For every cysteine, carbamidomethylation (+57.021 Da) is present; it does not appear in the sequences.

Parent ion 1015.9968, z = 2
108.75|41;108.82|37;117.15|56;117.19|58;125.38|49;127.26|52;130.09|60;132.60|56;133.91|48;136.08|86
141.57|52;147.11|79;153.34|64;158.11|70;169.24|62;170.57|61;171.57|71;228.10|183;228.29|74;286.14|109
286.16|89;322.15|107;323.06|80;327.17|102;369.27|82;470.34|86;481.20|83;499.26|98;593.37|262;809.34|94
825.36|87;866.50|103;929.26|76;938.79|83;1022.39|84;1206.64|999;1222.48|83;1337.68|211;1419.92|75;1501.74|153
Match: TGSVWYMPGGESSVGLLYK
Probability: 90%
PTMs: none
Calculated mass: 2029.9819 Da
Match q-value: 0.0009
Neutral mass: 2029.979 Da
Stretches of unproven order: T1-Y6, P8-E11, S12-V14, G15-Y18
Peak assignments:
- 130.09: y1-NH3
- 136.08: Y immonium
- 147.11: y1
- 228.10: b3-H2O
- 286.16: internal VW
- 327.17: b4-H2O
- 593.37: y5
- 825.36: b7
- 866.50: y8
- 1206.64: y12
- 1337.68: y13

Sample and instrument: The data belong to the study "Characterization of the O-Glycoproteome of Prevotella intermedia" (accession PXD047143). The sample originates from Prevotella intermedia ATCC 25611 = DSM 20706. Sample conditions: strain: ATCC 25611. The enzyme used for digestion was trypsin. The instrument was Orbitrap Fusion Lumos.